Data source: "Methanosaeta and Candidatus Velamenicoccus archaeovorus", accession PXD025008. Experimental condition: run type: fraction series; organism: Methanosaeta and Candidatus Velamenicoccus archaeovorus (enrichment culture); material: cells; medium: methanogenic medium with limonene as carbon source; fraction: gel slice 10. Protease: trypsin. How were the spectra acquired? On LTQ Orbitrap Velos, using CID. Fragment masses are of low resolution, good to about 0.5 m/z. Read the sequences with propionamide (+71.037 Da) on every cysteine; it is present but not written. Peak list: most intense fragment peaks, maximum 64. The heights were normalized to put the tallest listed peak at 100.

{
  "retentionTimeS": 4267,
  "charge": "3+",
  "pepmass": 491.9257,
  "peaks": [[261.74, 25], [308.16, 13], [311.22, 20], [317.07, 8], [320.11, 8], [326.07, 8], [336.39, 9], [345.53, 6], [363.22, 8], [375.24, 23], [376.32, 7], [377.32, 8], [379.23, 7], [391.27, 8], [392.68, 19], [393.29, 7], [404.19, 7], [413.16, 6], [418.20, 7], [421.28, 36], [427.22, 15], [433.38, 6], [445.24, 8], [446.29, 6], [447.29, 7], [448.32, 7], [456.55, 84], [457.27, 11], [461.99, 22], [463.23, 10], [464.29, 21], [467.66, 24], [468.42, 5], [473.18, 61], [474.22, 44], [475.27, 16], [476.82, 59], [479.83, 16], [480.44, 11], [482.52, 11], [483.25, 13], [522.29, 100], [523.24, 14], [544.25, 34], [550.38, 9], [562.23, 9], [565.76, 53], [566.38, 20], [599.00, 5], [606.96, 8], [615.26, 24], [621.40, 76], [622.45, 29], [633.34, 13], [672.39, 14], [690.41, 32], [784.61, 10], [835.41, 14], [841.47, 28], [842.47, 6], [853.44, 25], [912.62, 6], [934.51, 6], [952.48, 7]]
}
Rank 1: ETIFAAGYVFLDK
Match confidence: firm, 99%
Elemental formula: C71H104N14O20; Calculated mass: 1472.7551 Da; Explained intensity: 67%; Bonds covered: 8 of 12; Observed mass: 1472.755 Da
Matched peaks:
375.24  y3
522.29  y4
261.74  y4 2+
621.40  y5
311.22  y5 2+
392.68  y6 2+
841.47  y7
421.28  y7 2+
912.62  y8
456.55  y8 2+
565.76  y10 2+
562.23  b5
633.34  b6
690.41  b7
853.44  b8
427.22  b8 2+
952.48  b9
476.82  b9 2+
550.38  b10 2+
606.96  b11 2+
473.18  b4-H2O
544.25  b5-H2O
308.16  b6-H2O 2+
672.39  b7-H2O
835.41  b8-H2O
418.20  b8-H2O 2+
934.51  b9-H2O
376.32  y3 iso1
523.24  y4 iso1
842.47  y7 iso1